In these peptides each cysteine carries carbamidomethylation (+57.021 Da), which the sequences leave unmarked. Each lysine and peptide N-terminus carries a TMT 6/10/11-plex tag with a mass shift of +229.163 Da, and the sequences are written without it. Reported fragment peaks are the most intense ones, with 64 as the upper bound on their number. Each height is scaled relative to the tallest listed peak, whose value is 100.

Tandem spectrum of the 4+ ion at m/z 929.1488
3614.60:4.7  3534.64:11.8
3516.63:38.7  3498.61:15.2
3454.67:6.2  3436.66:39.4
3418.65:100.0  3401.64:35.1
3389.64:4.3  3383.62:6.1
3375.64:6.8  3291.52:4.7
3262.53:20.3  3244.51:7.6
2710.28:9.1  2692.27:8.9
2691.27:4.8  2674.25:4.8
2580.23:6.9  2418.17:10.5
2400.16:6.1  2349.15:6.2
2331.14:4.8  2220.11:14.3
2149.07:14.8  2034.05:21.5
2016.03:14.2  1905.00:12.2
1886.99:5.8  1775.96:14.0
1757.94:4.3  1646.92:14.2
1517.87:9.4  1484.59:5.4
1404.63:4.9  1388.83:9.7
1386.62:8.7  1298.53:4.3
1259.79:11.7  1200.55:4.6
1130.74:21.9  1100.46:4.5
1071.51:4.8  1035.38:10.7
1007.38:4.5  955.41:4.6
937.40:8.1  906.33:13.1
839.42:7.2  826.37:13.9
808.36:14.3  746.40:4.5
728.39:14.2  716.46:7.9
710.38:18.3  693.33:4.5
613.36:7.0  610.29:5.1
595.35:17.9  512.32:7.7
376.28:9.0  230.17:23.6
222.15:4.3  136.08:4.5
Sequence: GRS[Phospho]TDEY[Phospho]S[Phospho]EADEEEEEEEGKPSRK, probability 65% / GRS[Phospho]T[Phospho]DEYS[Phospho]EADEEEEEEEGKPSRK, probability 15%
Measured neutral mass: 3712.566 Da
Ions assigned, assuming the first:
136.08  immonium Y
222.15  b2^2
230.17  cleaved tag
376.28  y1
512.32  b3-H3PO4
610.29  b3
613.36  b4-H3PO4
693.33  b4-H2O
716.46  y4
728.39  b5-H3PO4
808.36  b5-H2O
826.37  b5
937.40  b6-H2O
955.41  b6
1100.46  b7-H3PO4
1130.74  y6
1259.79  y7
1388.83  y8
1517.87  y9
1646.92  y10
1757.94  y11-H2O
1775.96  y11
1886.99  y12-H2O
1905.00  y12
2016.03  y13-H2O
2034.05  y13
2149.07  y14
2220.11  y15
2331.14  y16-H2O
2349.15  y16
2418.17  y17-H3PO4

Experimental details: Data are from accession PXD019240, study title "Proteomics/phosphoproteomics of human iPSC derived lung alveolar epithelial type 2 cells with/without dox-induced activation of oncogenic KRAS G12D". The biological source of the sample is Homo sapiens. Sample conditions: strain: iPSC line with NKX2-1 GFP and SFTPC tdTomato reporters; material: iPSC-derived alveolar epithelial type 2 cells; genotype: doxycycline-inducible KRAS G12D in AAVS1; extract: phosphopeptide enrichment; tmt mix: doxycycline vs vehicle. Protein digestion was performed with trypsin. Data acquired on Q Exactive HF-X. Multiply charged fragments may be listed at their singly charged m/z, since the data were charge-deconvoluted.